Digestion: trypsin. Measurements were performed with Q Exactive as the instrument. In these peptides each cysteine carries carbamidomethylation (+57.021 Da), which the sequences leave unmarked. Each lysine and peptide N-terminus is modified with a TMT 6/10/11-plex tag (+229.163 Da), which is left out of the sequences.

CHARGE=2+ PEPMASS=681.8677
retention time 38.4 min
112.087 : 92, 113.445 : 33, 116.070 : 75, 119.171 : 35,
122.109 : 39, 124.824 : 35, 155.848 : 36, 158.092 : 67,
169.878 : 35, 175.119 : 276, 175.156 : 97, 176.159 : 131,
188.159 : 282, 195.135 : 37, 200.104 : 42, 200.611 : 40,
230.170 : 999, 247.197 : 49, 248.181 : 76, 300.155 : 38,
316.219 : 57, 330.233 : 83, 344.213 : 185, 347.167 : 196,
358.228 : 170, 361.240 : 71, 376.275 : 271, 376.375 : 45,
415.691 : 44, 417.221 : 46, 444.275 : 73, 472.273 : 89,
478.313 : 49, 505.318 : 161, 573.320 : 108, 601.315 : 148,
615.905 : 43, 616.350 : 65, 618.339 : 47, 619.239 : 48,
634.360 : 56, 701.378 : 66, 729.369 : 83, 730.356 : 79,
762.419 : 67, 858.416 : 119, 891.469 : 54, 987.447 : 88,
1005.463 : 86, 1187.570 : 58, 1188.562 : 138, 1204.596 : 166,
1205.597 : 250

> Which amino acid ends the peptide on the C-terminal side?
Lysine, written K.

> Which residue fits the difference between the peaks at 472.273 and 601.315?
The match is glutamate (E): gap 129.042, residue mass 129.043.

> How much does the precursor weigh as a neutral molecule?
With 1.00728 as the proton mass, (m/z − 1.00728) × 2 = 1361.721 Da.

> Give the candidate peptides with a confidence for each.
NQEQEEK 99%

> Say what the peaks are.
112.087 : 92 [none], 113.445 : 33 [none], 116.070 : 75 [none], 119.171 : 35 [none],
122.109 : 39 [none], 124.824 : 35 [none], 155.848 : 36 [none], 158.092 : 67 [none],
169.878 : 35 [none], 175.119 : 276 [none], 175.156 : 97 [none], 176.159 : 131 [none],
188.159 : 282 [none], 195.135 : 37 [none], 200.104 : 42 [none], 200.611 : 40 [none],
230.170 : 999 [whole tag], 247.197 : 49 [none], 248.181 : 76 [none], 300.155 : 38 [none],
316.219 : 57 [a1], 330.233 : 83 [none], 344.213 : 185 [b1], 347.167 : 196 [none],
358.228 : 170 [none], 361.240 : 71 [none], 376.275 : 271 [y1], 376.375 : 45 [none],
415.691 : 44 [none], 417.221 : 46 [none], 444.275 : 73 [a2], 472.273 : 89 [b2],
478.313 : 49 [none], 505.318 : 161 [y2], 573.320 : 108 [a3], 601.315 : 148 [b3],
615.905 : 43 [none], 616.350 : 65 [y3-H2O], 618.339 : 47 [none], 619.239 : 48 [none],
634.360 : 56 [y3], 701.378 : 66 [a4], 729.369 : 83 [b4], 730.356 : 79 [none],
762.419 : 67 [y4], 858.416 : 119 [b5], 891.469 : 54 [y5], 987.447 : 88 [none],
1005.463 : 86 [none], 1187.570 : 58 [none], 1188.562 : 138 [none], 1204.596 : 166 [none],
1205.597 : 250 [none]

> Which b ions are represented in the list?
b1, b2, b3, b4 and b5.

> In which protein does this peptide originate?
Kinesin-like protein KIF20B (KIF20B, Q96Q89), residues 954 to 960.

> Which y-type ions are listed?
y1, y2, y3, y4 and y5.